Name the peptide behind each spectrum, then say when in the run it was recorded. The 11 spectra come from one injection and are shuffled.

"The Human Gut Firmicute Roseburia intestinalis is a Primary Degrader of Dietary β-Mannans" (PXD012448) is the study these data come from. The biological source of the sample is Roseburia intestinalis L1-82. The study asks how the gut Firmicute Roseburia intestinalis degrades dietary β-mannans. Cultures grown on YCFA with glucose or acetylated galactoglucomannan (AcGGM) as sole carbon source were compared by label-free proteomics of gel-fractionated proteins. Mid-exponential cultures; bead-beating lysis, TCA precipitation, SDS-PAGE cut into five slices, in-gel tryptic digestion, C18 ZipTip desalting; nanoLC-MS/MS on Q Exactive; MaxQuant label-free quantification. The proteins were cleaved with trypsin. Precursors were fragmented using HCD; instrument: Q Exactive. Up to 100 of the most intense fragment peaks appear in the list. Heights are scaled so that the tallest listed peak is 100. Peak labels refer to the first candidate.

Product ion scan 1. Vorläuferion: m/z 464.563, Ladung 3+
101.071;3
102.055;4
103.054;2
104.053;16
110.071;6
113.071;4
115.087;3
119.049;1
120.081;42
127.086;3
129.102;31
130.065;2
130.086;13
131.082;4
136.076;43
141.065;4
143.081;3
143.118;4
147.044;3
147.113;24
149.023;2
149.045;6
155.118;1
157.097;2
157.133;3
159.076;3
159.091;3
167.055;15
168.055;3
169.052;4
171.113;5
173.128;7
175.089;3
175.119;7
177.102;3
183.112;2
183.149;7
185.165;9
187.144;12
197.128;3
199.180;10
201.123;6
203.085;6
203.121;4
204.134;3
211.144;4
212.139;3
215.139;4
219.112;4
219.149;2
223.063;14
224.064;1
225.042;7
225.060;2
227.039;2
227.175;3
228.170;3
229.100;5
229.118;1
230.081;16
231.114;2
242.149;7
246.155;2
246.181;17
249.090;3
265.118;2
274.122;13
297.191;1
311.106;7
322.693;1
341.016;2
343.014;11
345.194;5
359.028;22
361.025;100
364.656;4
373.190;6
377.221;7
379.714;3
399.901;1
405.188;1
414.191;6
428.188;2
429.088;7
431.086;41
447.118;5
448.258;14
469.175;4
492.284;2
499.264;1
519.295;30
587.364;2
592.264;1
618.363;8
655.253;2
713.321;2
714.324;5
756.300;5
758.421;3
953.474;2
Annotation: {"y1 +K": 147.113, "y2 +V": 246.181, "y3 +M": 377.221, "y4 +A": 448.258, "y5 +A": 519.295, "y6 +V": 618.363, "b2 +YM[Oxidation]": 311.106, "b4 +TG": 469.175, "y1-H2O": 129.102, "y1-NH3": 130.086, "y2-H2O": 228.170, "y8-H2O": 758.421, "y8-H2O 2+": 379.714, "b6-H2O": 655.253, "b7-H2O": 756.300, "int VAA": 242.149, "int AAM": 274.122, "int VAAM": 373.190, "immonium M": 104.053, "immonium F": 120.081, "immonium Y": 136.076}
Peptide matches: {"YM[Oxidation]TGFGTVAAMVK": "99%"}
Elution time: 35.0 minutes

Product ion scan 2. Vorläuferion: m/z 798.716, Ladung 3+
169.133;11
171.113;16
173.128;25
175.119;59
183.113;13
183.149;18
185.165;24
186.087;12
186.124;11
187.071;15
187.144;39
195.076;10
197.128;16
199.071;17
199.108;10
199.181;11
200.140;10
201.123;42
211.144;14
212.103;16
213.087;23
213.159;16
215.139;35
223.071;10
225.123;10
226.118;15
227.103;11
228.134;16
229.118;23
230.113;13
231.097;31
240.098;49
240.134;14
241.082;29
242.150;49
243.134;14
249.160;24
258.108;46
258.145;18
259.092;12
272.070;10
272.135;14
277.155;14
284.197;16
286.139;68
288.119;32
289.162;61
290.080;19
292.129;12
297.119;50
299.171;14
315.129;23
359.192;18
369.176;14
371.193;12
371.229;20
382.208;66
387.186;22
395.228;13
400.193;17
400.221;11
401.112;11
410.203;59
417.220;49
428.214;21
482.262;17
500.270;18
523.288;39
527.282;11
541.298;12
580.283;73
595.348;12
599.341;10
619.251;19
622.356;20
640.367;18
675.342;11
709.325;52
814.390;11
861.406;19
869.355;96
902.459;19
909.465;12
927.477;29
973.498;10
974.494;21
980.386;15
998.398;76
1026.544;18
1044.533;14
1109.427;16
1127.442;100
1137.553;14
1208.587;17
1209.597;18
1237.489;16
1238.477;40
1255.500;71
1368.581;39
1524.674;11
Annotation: {"y1 +R": 175.119, "y2 +N": 289.162, "y3 +Q": 417.220, "y4 +Y": 580.283, "y5 +E": 709.325, "y6 +C[Carbamidomethyl]": 869.355, "y7 +E": 998.398, "y8 +E": 1127.442, "y9 +Q": 1255.500, "y10 +L": 1368.581, "y12 +GV": 1524.674, "b2 +EQ": 258.108, "b3 +G": 315.129, "b4 +I": 428.214, "b5 +L": 541.298, "b6 +V": 640.367, "b9 +TEG": 927.477, "b10 +V": 1026.544, "y2-NH3": 272.135, "y3-NH3": 400.193, "y7-H2O": 980.386, "y8-H2O": 1109.427, "y9-H2O": 1237.489, "y9-NH3": 1238.477, "y9-H2O 2+": 619.251, "b2-H2O": 240.098, "b2-NH3": 241.082, "b3-H2O": 297.119, "b4-H2O": 410.203, "b5-H2O": 523.288, "b6-H2O": 622.356, "b9-H2O": 909.465, "a2": 230.113, "a4": 400.221, "int GI": 171.113, "int VT-CO": 173.128, "int VT-H2O": 183.113, "int LV-CO": 185.165, "int QG": 186.087, "int EG": 187.071, "int VT": 201.123, "int TE-H2O": 213.087, "int LV": 213.159, "int TE": 231.097, "int LQ": 242.150, "int EE": 259.092, "int EC[Carbamidomethyl]-H2O": 272.070, "int GIL": 284.197, "int EGV": 286.139, "int TEG": 288.119, "int EC[Carbamidomethyl]": 290.080, "int YQ": 292.129, "int QGI": 299.171, "int LQE": 371.193, "int VTEG": 387.186}
Peptide matches: {"EQGILVTEGVLQEEC[Carbamidomethyl]EYQNR": "99%"}
Elution time: 40.9 minutes

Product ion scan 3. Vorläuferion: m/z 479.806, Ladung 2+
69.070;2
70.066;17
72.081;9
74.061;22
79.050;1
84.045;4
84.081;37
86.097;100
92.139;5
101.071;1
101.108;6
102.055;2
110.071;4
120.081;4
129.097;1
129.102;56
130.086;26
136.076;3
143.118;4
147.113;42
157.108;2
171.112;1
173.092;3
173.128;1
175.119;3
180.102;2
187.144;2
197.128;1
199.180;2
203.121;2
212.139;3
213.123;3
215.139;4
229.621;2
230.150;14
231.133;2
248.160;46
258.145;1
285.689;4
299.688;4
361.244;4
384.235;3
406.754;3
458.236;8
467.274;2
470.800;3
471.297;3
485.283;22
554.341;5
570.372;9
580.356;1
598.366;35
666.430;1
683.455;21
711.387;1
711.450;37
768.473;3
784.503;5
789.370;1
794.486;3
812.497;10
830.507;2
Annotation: {"y1 +K": 147.113, "y2 +T": 248.160, "y3 +I": 361.244, "b3 +RIN": 384.235, "b4 +T": 485.283, "b5 +L": 598.366, "b5 2+": 299.688, "b6 +I": 711.450, "b7 +T": 812.497, "b7 2+": 406.754, "y1-H2O": 129.102, "y1-NH3": 130.086, "y2-H2O": 230.150, "y2-NH3": 231.133, "b4-H2O": 467.274, "b5-H2O": 580.356, "b7-H2O": 794.486, "a5": 570.372, "a6": 683.455, "a7": 784.503, "parent-H2O 2+": 470.800, "int TL-CO": 187.144, "int TL-H2O": 197.128, "int TL": 215.139, "immonium T": 74.061, "immonium K-NH3": 84.081, "immonium L/I": 86.097, "immonium K": 101.108, "parent-H2O 2+ 13C": 471.297}
Peptide matches: {"RINTLITK": "99%"}
Elution time: 15.5 minutes

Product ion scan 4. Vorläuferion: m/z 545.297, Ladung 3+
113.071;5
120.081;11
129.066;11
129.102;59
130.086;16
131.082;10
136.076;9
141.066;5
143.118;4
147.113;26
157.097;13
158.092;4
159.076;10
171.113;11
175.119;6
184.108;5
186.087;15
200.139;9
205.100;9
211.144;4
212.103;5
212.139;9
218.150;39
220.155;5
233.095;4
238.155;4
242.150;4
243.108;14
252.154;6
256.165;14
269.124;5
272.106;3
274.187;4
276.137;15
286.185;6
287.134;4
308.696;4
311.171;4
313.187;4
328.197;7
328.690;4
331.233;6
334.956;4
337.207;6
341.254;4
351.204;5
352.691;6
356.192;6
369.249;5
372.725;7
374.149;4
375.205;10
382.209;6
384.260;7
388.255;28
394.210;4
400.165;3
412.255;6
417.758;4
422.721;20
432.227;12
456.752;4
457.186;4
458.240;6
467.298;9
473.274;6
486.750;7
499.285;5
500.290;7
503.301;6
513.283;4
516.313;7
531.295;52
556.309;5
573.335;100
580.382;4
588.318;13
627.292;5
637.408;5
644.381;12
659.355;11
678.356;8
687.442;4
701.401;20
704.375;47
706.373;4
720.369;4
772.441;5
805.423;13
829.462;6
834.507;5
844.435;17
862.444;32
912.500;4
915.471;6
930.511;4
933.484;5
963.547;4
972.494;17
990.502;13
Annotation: {"y1 +K": 147.113, "y2 +A": 218.150, "y3 +I": 331.233, "y4 +G": 388.255, "y5 +Q": 516.313, "y6 +G": 573.335, "y7 +M": 704.375, "y7 2+": 352.691, "y8 +T": 805.423, "y9 +G": 862.444, "y10 +A": 933.484, "y11 +G": 990.502, "b2 +M[Oxidation]K": 276.137, "b3 +V": 375.205, "b4 +G": 432.227, "b5 +V": 531.295, "b6 +I": 644.381, "b7 +G": 701.401, "b7 2+": 351.204, "b8 +A": 772.441, "b9 +G": 829.462, "b10 +T": 930.511, "y1-H2O": 129.102, "y1-NH3": 130.086, "y2-H2O": 200.139, "y5-NH3": 499.285, "y6-NH3": 556.309, "y8-H2O 2+": 394.210, "y9-H2O": 844.435, "y9-H2O 2+": 422.721, "y10-H2O": 915.471, "y10-H2O 2+": 458.240, "y11-H2O": 972.494, "y11-H2O 2+": 486.750, "b2-CH4SO": 212.139, "b5-CH4SO": 467.298, "b5-H2O": 513.283, "b6-CH4SO": 580.382, "b10-H2O": 912.500, "b10-H2O 2+": 456.752, "a5": 503.301, "int GA": 129.066, "int GT-CO": 131.082, "int GT-H2O": 141.066, "int IG-CO": 143.118, "int VG": 157.097, "int GQ-CO": 158.092, "int GT": 159.076, "int IG": 171.113, "int GQ": 186.087, "int TM-CO": 205.100, "int TM": 233.095, "int IGA": 242.150, "int GQG": 243.108, "int VGV": 256.165, "int GAGT": 287.134, "int GQGI": 356.192, "int VGVI": 369.249, "int MGQG": 374.149, "int KVGV": 384.260}
Peptide matches: {"M[Oxidation]KVGVIGAGTMGQGIAK": "99%"}
Elution time: 20.7 minutes

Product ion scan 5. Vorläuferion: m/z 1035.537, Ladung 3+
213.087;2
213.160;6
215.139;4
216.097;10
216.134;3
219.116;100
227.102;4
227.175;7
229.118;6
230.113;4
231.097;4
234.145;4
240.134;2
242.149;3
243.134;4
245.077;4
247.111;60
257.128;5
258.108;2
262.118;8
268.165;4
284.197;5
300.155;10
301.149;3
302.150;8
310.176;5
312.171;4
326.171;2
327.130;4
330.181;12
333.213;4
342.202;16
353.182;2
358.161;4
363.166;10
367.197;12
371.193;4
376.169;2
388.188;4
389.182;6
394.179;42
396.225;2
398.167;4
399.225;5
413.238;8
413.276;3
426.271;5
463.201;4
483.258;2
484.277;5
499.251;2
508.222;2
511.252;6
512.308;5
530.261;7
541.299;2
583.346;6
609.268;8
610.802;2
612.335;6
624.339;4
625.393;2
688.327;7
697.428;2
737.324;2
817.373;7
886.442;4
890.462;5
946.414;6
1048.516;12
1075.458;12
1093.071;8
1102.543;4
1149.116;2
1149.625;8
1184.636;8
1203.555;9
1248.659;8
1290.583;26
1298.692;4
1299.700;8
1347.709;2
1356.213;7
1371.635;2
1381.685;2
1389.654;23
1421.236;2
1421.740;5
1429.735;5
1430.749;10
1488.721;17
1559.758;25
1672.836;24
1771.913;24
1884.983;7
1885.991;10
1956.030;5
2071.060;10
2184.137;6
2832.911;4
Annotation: {"y2 +YK": 310.176, "y3 +G": 367.197, "y4 +Y": 530.261, "y6 +GT": 688.327, "y7 +E": 817.373, "y8 +E": 946.414, "y9 +E": 1075.458, "y10 +K": 1203.555, "y11 +S": 1290.583, "y12 +V": 1389.654, "y13 +V": 1488.721, "y14 +A": 1559.758, "y15 +L": 1672.836, "y16 +V": 1771.913, "y17 +I": 1884.983, "y18 +A": 1956.030, "y19 +D": 2071.060, "y20 +L": 2184.137, "y21 2+ +L": 1149.116, "y22 2+ +A": 1184.636, "y24 2+ +GA": 1248.659, "y26 2+ +NT": 1356.213, "y27 2+ +F": 1429.735, "b2 +M[Oxidation]V": 247.111, "b3 +F": 394.179, "b4 +N": 508.222, "b5 +T": 609.268, "b7 +GA": 737.324, "y12-H2O": 1371.635, "y27-NH3 2+": 1421.236, "b3-CH4SO": 330.181, "b3-H2O": 376.169, "a2": 219.116, "int IV": 213.160, "int NT": 216.097, "int SK": 216.134, "int LL": 227.175, "int LD": 229.118, "int TGA": 230.113, "int FN": 262.118, "int AIV": 284.197, "int LDA": 300.155, "int TGAA": 301.149, "int LLD": 342.202, "int FNT": 363.166, "int DAIV": 399.225, "int ALLD": 413.238, "y27-NH3 2+ 13C": 1421.740, "y17 13C": 1885.991}
Peptide matches: {"M[Oxidation]VFNTGAALLDAIVLAVVSKEEEGTYGYK": "99%"}
Elution time: 74.5 minutes

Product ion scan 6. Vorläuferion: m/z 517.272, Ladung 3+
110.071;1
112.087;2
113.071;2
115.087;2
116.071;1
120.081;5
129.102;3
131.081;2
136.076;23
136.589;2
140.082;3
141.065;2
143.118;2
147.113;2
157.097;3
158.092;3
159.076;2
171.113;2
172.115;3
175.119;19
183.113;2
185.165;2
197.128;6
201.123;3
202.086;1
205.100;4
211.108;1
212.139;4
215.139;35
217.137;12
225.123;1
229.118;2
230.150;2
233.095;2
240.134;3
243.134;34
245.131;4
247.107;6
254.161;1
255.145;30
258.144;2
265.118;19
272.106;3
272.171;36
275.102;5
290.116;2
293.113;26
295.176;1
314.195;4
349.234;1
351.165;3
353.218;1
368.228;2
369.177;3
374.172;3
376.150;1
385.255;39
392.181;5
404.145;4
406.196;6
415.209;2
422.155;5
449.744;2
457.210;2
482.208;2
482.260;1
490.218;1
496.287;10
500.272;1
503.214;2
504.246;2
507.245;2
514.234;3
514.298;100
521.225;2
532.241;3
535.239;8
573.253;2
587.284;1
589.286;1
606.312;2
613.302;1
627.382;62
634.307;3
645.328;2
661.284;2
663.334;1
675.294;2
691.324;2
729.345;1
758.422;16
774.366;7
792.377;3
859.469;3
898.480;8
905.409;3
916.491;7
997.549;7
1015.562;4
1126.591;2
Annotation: {"y1 +R": 175.119, "y2 +P": 272.171, "y2 2+": 136.589, "y3 +I": 385.255, "y4 +E": 514.298, "y5 +I": 627.382, "y5 2+": 314.195, "y6 +M": 758.422, "y7 +T": 859.469, "y8 +G": 916.491, "y9 +V": 1015.562, "b2 +LE": 243.134, "b3 +Y": 406.196, "b4 +E": 535.239, "b5 +V": 634.307, "b6 +G": 691.324, "b7 +T": 792.377, "y1-NH3": 158.092, "y2-H2O": 254.161, "y2-NH3": 255.145, "y3-NH3": 368.228, "y4-H2O": 496.287, "y8-H2O": 898.480, "y8-H2O 2+": 449.744, "y9-H2O": 997.549, "y10-H2O": 1126.591, "y11-H2O 2+": 645.328, "b2-H2O": 225.123, "b7-H2O": 774.366, "b8-H2O": 905.409, "a2": 215.139, "a4": 507.245, "a5": 606.312, "a6": 663.334, "int VG-CO": 129.102, "int GT-CO": 131.081, "int GT-H2O": 141.065, "int VG": 157.097, "int GT": 159.076, "int EV-CO": 201.123, "int TM-CO": 205.100, "int EV-H2O": 211.108, "int MI-CO": 217.137, "int EV": 229.118, "int TM": 233.095, "int VGT-H2O": 240.134, "int MI": 245.131, "int VGT": 258.144, "int EY-CO": 265.118, "int GTM-H2O": 272.106, "int EY-H2O": 275.102, "int GTM": 290.116, "int EY": 293.113, "int MIE": 374.172, "int YEV": 392.181, "int EYE-H2O": 404.145, "int EYE": 422.155, "int EYEV": 521.225, "immonium R-NH3": 112.087, "immonium Y": 136.076}
Peptide matches: {"LEYEVGTMIEIPR": "99%"}
Elution time: 44.5 minutes

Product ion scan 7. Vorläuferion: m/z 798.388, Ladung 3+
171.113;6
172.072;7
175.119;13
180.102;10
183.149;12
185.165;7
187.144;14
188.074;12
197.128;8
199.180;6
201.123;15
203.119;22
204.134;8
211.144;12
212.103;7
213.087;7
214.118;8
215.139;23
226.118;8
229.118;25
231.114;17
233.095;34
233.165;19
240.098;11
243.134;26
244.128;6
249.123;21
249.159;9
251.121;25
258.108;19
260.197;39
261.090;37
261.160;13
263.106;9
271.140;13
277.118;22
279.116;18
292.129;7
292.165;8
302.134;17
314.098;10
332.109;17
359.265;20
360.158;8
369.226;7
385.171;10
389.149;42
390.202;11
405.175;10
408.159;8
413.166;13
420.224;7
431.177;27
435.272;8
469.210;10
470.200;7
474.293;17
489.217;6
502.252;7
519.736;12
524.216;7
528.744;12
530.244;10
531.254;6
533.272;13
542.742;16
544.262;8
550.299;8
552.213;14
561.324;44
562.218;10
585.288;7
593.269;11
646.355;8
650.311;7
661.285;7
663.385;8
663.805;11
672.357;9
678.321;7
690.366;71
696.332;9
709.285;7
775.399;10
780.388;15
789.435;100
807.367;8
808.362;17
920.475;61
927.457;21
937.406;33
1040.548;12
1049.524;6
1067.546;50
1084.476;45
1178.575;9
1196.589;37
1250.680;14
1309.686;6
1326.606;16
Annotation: {"y2 +LK": 260.197, "y3 +V": 359.265, "y4 +D": 474.293, "y5 +S": 561.324, "y6 +E": 690.366, "y7 +V": 789.435, "y8 +M": 920.475, "y9 +F": 1067.546, "y10 +E": 1196.589, "b2 +ME": 261.090, "b3 +Q": 389.149, "b4 +Y": 552.213, "b6 +KQ": 808.362, "b7 +E": 937.406, "b7 2+": 469.210, "b8 +F": 1084.476, "b8 2+": 542.742, "b10 +IE": 1326.606, "b10 2+": 663.805, "y6-H2O": 672.357, "y9-H2O": 1049.524, "y10-H2O": 1178.575, "a2": 233.095, "a4": 524.216, "int VE-CO": 201.123, "int MV-CO": 203.119, "int IE-CO": 215.139, "int VE": 229.118, "int MV": 231.114, "int FI-CO": 233.165, "int EQ-H2O": 240.098, "int IE": 243.134, "int EF-CO": 249.123, "int FM-CO": 251.121, "int EQ": 258.108, "int FI": 261.160, "int EF": 277.118, "int FM": 279.116, "int QY": 292.129, "int YK": 292.165, "int SDV": 302.134, "int ESD-H2O": 314.098, "int ESD": 332.109, "int MVE": 360.158, "int EFI": 390.202, "int QEF": 405.175, "int EFM": 408.159, "int QYK": 420.224, "int VESD": 431.177, "int KQEF": 533.272}
Peptide matches: {"MEQYKQEFIEFMVESDVLK": "99%"}
Elution time: 53.2 minutes

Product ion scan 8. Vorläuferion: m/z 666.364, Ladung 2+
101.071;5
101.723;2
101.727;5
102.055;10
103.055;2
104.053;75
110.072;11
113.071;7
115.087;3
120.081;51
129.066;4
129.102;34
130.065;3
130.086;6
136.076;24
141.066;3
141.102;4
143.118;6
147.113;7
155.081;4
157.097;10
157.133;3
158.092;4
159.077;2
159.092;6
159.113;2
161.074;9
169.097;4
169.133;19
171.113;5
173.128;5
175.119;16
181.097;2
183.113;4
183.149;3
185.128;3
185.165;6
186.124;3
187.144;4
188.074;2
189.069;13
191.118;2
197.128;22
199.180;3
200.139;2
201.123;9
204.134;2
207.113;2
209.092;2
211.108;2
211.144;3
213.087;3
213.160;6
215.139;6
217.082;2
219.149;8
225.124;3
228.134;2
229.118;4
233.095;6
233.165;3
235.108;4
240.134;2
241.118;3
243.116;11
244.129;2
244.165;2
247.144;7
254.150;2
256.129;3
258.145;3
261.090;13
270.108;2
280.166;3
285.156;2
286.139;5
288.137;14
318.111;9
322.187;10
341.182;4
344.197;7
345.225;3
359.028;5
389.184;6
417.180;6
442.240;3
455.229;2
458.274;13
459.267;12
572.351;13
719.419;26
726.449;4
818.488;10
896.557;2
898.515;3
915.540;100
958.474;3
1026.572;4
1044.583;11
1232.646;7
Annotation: {"y1 +R": 175.119, "y3 +GL": 345.225, "y4 +N": 459.267, "y5 +I": 572.351, "y6 +F": 719.419, "y7 +V": 818.488, "y8 +P": 915.540, "y8 2+": 458.274, "y9 +E": 1044.583, "y11 +GM": 1232.646, "b2 +VG": 157.097, "b3 +M": 288.137, "b4 +E": 417.180, "y1-NH3": 158.092, "y4-NH3": 442.240, "y8-NH3": 898.515, "y9-H2O": 1026.572, "a2": 129.102, "a4": 389.184, "int GL-CO": 143.118, "int GM-CO": 161.074, "int PV-CO": 169.133, "int GL": 171.113, "int GM": 189.069, "int PV": 197.128, "int IN-CO": 200.139, "int VF-CO": 219.149, "int IN": 228.134, "int ME-CO": 233.095, "int VF": 247.144, "int ME": 261.090, "int ING": 285.156, "int GME": 318.111, "int PVF": 344.197, "immonium E": 102.055, "immonium M": 104.053, "immonium F": 120.081}
Peptide matches: {"VGMEPVFINGLR": "99%"}
Elution time: 42.2 minutes

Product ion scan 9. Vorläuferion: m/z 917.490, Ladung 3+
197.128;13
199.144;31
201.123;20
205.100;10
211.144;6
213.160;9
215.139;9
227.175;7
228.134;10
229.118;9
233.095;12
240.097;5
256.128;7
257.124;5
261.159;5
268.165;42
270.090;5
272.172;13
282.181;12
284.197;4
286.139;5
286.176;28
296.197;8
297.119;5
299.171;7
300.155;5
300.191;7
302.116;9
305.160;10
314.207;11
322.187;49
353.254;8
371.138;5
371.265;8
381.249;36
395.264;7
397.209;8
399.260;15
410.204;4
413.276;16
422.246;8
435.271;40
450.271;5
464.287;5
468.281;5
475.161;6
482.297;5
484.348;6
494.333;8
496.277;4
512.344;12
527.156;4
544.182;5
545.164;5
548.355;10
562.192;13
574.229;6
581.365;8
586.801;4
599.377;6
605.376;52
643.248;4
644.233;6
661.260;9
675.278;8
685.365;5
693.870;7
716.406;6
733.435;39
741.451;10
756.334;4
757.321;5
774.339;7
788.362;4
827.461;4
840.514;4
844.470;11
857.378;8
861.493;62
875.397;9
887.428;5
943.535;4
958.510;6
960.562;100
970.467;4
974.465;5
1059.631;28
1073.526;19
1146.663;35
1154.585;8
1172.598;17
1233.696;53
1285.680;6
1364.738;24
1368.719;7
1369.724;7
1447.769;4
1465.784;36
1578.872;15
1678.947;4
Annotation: {"y2 +FR": 322.187, "y3 +I": 435.271, "y4 +L": 548.355, "y5 +G": 605.376, "y6 +Q": 733.435, "y7 +Q": 861.493, "y8 +V": 960.562, "y9 +V": 1059.631, "y10 +S": 1146.663, "y11 +S": 1233.696, "y12 +M": 1364.738, "y13 +T": 1465.784, "y14 +I": 1578.872, "b2 +VV": 199.144, "b3 +S": 286.176, "b4 +I": 399.260, "b5 +L": 512.344, "b6 +S": 599.377, "b9 +GGN": 827.461, "b10 +M": 958.510, "b11 +D": 1073.526, "b12 +V": 1172.598, "b13 +I": 1285.680, "y2-NH3": 305.160, "y6-NH3": 716.406, "y7-NH3": 844.470, "y8-NH3": 943.535, "y13-H2O": 1447.769, "b3-H2O": 268.165, "b4-H2O": 381.249, "b5-H2O": 494.333, "b6-H2O": 581.365, "b12-H2O": 1154.585, "b14-H2O": 1368.719, "a4": 371.265, "a5": 484.348, "int IT-H2O": 197.128, "int SI": 201.123, "int TM-CO": 205.100, "int VI": 213.160, "int IT": 215.139, "int IL": 227.175, "int VQ": 228.134, "int TM": 233.095, "int QQ": 257.124, "int IF": 261.159, "int VSI-H2O": 282.181, "int GLI": 284.197, "int SIL-H2O": 296.197, "int QGL": 299.171, "int VSI": 300.191, "int SIL": 314.207, "int VSIL": 413.276, "b14-H2O 13C": 1369.724}
Peptide matches: {"VVSILSGGNMDVITMSSVVQQGLIFR": "99%"}
Elution time: 69.7 minutes

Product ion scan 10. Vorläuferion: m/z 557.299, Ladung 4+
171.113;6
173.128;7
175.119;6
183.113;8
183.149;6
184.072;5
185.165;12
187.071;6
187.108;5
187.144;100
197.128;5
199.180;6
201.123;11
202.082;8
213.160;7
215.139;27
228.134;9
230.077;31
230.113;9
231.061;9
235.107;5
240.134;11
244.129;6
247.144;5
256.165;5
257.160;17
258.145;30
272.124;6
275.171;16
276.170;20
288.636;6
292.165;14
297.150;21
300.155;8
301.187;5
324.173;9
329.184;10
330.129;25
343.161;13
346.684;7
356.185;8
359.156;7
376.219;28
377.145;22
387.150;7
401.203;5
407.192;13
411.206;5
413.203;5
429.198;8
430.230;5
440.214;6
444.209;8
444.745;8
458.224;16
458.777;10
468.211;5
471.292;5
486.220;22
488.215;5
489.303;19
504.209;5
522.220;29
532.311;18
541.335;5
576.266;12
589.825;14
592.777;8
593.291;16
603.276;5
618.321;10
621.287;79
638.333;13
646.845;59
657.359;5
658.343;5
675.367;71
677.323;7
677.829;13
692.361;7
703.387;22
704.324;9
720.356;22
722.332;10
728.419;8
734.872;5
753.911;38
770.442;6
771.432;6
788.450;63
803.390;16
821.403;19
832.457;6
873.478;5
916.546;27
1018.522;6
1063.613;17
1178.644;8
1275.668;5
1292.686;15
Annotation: {"y2 +QK": 275.171, "y3 +T": 376.219, "y4 +L": 489.303, "y6 +GE": 675.367, "y7 +I": 788.450, "y8 +K": 916.546, "y8 2+": 458.777, "y9 +F": 1063.613, "y9 2+": 532.311, "y10 +D": 1178.644, "y10 2+": 589.825, "y11 +N": 1292.686, "y11 2+": 646.845, "y12 2+ +I": 703.387, "y13 2+ +T": 753.911, "b2 +YK": 292.165, "b3 +D": 407.192, "b4 +D": 522.220, "b5 +V": 621.287, "b6 +V": 720.356, "b7 +T": 821.403, "b7 2+": 411.206, "y2-H2O": 257.160, "y2-NH3": 258.145, "y4-H2O": 471.292, "y6-H2O": 657.359, "y6-NH3": 658.343, "y6-H2O 2+": 329.184, "y7-H2O": 770.442, "y7-NH3": 771.432, "y11-NH3": 1275.668, "y11-NH3 2+": 638.333, "b4-H2O": 504.209, "b5-H2O": 603.276, "b7-H2O": 803.390, "a5": 593.291, "a6": 692.361, "int IG": 171.113, "int VT-CO": 173.128, "int VT-H2O": 183.113, "int GE": 187.071, "int TI-CO": 187.144, "int TI-H2O": 197.128, "int VT": 201.123, "int ND-CO": 202.082, "int TI": 215.139, "int IN": 228.134, "int ND": 230.077, "int TQ": 230.113, "int DD": 231.061, "int KD": 244.129, "int FK": 276.170, "int IGE": 300.155, "int DDV": 330.129, "int IND": 343.161, "int KDD": 359.156, "int NDF": 377.145, "int GELT": 401.203, "int DDVV": 429.198, "int TIND": 444.209, "int KDDV": 458.224}
Peptide matches: {"YKDDVVTINDFKIGELTQK": "99%"}
Elution time: 35.3 minutes

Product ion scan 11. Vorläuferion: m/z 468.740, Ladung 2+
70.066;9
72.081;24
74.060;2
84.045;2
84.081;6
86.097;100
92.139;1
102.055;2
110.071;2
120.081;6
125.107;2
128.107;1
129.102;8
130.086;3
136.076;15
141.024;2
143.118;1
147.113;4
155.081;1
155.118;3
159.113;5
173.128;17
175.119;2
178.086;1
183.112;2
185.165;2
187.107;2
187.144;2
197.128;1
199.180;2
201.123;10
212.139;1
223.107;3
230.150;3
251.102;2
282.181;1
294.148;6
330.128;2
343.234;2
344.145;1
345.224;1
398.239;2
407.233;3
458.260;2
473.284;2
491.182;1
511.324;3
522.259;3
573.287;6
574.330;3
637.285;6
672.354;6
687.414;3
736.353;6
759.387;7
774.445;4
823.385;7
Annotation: {"y1 +K": 147.113, "y2 +M[Oxidation]": 294.148, "y3 +L": 407.233, "y4 +D": 522.259, "y5 +D": 637.285, "y6 +V": 736.353, "y7 +S": 823.385, "b2 +LS": 201.123, "y1-H2O": 129.102, "y1-NH3": 130.086, "y2-CH4SO": 230.150, "y3-CH4SO": 343.234, "y4-CH4SO": 458.260, "y5-CH4SO": 573.287, "y6-CH4SO": 672.354, "y7-CH4SO": 759.387, "b2-H2O": 183.112, "b3-H2O": 282.181, "a2": 173.128, "int SV-CO": 159.113, "int SV": 187.107, "int VDD": 330.128, "int DDL": 344.145, "int DDLM[Oxidation]": 491.182, "immonium V": 72.081, "immonium K-NH3": 84.081, "immonium L/I": 86.097}
Peptide matches: {"LSVDDLM[Oxidation]K": "99%"}
Looks chimeric with: YSLTQGLR, charge 2, m/z 469.26; its peaks: y1 175.119, b2 251.102, y3 345.224, y4 473.284, y5 574.330, y6 687.414, y7 774.445
Elution time: 22.3 minutes